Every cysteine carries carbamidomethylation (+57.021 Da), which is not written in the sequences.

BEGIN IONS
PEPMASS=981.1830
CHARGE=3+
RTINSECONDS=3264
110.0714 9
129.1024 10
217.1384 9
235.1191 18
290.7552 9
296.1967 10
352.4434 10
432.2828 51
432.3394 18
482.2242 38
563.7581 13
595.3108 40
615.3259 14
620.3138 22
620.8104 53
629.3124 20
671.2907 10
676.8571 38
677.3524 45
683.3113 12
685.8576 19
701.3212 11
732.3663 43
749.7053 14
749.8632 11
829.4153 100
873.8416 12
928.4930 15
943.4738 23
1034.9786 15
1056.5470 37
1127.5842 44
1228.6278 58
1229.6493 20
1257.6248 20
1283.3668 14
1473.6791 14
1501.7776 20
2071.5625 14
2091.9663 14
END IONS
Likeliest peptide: [Acetyl]-ERINKLMNESLMLVTALNPHIGYDK
Estimated confidence: 80%
Next best: ERINK[Acetyl]LMNESLMLVTALNPHIGYDK (10%)
The fragments leave the site open.
Source protein: Fumarate hydratase, mitochondrial (FH, P07954); Protein's organism: Homo sapiens
Peak annotations under the best match: 110.0714 = imm. H; 129.1024 = y1-H2O; 235.1191 = int. PH; 482.2242 = y4; 595.3108 = y5; 620.3138 = b10-H2O^2+; 620.8104 = b10-NH3^2+; 629.3124 = b10^2+; 676.8571 = b11-H2O^2+; 677.3524 = b11-NH3^2+; 683.3113 = int. PHIGYD; 685.8576 = b11^2+; 732.3663 = y6; 829.4153 = y7; 943.4738 = y8; 1056.5470 = y9; 1127.5842 = y10; 1228.6278 = y11; 1257.6248 = b10

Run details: The sample was obtained from Homo sapiens. Fragmentation | HCD.